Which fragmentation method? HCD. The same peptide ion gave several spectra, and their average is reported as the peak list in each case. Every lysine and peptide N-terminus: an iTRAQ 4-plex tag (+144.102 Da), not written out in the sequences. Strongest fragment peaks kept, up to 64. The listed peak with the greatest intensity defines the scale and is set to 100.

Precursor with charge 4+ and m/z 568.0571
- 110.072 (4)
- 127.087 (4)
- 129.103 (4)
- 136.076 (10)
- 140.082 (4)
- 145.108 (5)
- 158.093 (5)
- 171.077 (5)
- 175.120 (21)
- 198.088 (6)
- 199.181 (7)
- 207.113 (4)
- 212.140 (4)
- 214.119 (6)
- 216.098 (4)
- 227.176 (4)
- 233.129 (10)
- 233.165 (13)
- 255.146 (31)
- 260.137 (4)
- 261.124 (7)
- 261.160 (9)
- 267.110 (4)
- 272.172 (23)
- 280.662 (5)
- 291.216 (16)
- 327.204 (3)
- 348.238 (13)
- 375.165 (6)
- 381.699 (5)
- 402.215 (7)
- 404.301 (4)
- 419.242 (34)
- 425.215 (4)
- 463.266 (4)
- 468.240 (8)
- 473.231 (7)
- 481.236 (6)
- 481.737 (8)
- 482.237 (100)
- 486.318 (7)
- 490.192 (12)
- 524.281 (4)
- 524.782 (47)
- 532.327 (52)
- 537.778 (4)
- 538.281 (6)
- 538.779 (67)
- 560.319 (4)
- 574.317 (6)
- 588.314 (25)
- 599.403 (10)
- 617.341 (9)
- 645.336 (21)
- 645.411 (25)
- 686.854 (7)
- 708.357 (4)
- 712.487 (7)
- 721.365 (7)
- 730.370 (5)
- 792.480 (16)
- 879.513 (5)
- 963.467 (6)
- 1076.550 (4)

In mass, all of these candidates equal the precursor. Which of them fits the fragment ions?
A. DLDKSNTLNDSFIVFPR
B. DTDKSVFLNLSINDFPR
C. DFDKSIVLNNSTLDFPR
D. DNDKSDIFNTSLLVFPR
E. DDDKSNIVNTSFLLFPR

Best fit: E
How many b and y ions match? 6 for A, 5 for B, 4 for C, 8 for D and 18 for E.

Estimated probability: 0.99
Peak labels: 482.237 b6^2; 538.779 b7^2; 532.327 y4; 419.242 y3; 255.146 y2-NH3; 588.314 b8^2; 645.411 y5; 272.172 y2; 175.120 y1; 645.336 b9^2; 792.480 y6; 233.165 FL-CO internal; 490.192 b3; 261.160 FL internal; 402.215 y3-NH3; 686.854 b10-H2O^2; 473.231 b6-H2O^2; 199.181 LL-CO internal; 214.119 VN internal; 963.467 b6; 375.165 b2; 198.088 NT-H2O internal; 145.108 tag ion; 730.370 b11-H2O^2; 381.699 b4^2; 158.093 y1-NH3; 879.513 y7; 216.098 NT internal; 227.176 LL internal; 425.215 b5^2; 1076.550 b7; 260.137 b1; 327.204 NIV internal